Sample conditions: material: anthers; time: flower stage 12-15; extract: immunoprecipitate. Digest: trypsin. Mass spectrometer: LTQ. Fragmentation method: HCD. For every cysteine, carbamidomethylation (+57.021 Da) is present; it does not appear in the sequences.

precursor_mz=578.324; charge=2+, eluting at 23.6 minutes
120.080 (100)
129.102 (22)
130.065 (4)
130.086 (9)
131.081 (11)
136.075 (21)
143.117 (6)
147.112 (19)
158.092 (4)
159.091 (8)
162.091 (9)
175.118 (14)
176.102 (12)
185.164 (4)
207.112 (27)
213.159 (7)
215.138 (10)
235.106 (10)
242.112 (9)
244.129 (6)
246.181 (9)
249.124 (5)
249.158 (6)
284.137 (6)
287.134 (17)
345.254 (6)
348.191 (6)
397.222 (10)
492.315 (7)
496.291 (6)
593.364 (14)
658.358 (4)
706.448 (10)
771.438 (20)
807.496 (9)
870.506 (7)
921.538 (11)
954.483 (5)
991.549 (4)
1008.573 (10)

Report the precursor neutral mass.
Take the m/z, subtract 1.00728, multiply what remains by 2, and you get 1154.633 Da.

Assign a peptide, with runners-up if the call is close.
* FSNTLTFVVK | near certain, 99%

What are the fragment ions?
147.112 -> y1; 246.181 -> y2; 345.254 -> y3; 492.315 -> y4; 593.364 -> y5; 706.448 -> y6; 807.496 -> y7; 921.538 -> y8; 1008.573 -> y9; 235.106 -> b2; 129.102 -> y1-H2O; 130.086 -> y1-NH3; 991.549 -> y9-NH3; 207.112 -> a2; 215.138 -> TL internal; 249.124 -> TF internal; 348.191 -> TFV internal; 120.080 -> F immonium

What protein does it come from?
Coatomer subunit gamma (At4g34450, Q0WW26), residues 732 to 741.

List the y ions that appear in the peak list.
y1, y2, y3, y4, y5, y6, y7, y8 and y9.

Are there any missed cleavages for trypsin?
It has none.

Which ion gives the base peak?
At m/z 120.080 the ion is F immonium, which denotes the immonium ion of phenylalanine.